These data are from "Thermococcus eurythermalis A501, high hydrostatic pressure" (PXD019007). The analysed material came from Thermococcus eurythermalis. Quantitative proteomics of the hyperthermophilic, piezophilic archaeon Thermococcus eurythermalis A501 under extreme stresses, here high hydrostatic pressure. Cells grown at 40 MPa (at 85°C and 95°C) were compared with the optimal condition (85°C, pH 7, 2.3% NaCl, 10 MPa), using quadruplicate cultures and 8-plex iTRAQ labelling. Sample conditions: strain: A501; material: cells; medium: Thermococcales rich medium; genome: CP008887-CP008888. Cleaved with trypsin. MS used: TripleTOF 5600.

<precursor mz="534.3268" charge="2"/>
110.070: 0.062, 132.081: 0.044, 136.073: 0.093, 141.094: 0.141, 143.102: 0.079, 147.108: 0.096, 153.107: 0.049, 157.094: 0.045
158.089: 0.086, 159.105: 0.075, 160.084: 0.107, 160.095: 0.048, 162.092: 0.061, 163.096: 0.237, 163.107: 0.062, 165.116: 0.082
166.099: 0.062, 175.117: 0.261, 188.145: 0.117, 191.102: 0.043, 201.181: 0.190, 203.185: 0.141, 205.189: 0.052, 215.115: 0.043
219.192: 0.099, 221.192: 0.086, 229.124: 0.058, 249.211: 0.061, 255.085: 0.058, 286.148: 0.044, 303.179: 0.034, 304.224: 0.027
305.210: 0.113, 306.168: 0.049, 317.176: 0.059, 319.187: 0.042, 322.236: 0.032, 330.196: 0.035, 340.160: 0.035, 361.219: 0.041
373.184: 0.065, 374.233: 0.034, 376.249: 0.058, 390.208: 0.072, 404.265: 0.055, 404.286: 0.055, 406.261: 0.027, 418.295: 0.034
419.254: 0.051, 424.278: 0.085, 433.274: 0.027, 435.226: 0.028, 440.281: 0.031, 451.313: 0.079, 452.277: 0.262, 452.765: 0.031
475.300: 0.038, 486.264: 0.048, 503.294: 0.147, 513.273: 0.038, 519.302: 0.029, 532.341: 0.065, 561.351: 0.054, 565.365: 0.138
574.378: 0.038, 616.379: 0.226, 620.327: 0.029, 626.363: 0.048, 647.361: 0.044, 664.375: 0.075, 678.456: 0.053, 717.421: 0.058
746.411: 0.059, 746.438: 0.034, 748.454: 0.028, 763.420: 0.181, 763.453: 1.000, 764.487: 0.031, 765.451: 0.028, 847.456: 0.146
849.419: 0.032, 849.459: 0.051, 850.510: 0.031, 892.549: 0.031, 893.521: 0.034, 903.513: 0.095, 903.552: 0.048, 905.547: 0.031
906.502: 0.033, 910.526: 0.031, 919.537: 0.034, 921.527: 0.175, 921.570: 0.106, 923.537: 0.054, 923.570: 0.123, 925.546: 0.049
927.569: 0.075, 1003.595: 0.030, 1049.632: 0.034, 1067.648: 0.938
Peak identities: 175.117 -> y1, 286.148 -> y3-NH3, 303.179 -> y3, 305.210 -> intact tag, 373.184 -> y4-NH3, 390.208 -> y4, 424.278 -> a1, 452.277 -> b1, 486.264 -> y5-NH3, 503.294 -> y5, 565.365 -> b2, 616.379 -> y6, 678.456 -> b3, 1067.648 -> precursor
Assignment: (itraq8)-FILSGAR 0.98
Modifications: an iTRAQ 8-plex tag on the N-terminus; Calculated mass: 1066.6442 Da; Precursor mass error: -4.8 ppm; Explained intensity: 28%; Backbone bonds with an ion: 5 of 6; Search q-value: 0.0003; Organism: Thermococcus eurythermalis